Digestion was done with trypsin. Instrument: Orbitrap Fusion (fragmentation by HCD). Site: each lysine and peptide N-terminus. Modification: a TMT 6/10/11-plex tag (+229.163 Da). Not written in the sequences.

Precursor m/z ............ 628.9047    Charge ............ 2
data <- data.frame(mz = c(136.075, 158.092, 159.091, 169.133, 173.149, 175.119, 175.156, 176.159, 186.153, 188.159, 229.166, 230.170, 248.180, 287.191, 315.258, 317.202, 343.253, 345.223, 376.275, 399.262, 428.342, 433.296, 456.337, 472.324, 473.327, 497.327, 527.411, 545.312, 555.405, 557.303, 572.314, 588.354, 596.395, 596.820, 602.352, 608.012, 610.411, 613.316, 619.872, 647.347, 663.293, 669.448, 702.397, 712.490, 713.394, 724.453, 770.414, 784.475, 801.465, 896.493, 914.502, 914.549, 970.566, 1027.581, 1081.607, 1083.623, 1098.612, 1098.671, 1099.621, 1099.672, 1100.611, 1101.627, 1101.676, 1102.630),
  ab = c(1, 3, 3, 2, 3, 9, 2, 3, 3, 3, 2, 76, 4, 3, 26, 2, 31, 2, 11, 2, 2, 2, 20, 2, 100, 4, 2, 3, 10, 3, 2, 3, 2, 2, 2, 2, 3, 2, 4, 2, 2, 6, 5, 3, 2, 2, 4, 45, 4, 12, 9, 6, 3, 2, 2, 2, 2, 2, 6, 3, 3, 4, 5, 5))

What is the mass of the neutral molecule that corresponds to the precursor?
Using (m/z − 1.00728) × 2, the mass is 1255.795 Da.

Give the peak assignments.
230.170 is tag ion, 315.258 is a(1), 343.253 is b(1), 376.275 is y(1), 428.342 is a(2), 456.337 is b(2), 473.327 is y(2), 527.411 is a(3), 555.405 is b(3), 588.354 is y(3), 669.448 is b(4), 702.397 is y(4), 784.475 is b(5), 801.465 is y(5), 914.549 is y(6)

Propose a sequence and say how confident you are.
ILVNDPK (prob. 99%)

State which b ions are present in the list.
b1, b2, b3, b4 and b5.

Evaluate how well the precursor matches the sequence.
The expected m/z is 628.9026, making the error +3.4 ppm.

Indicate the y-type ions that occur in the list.
y1, y2, y3, y4, y5 and y6.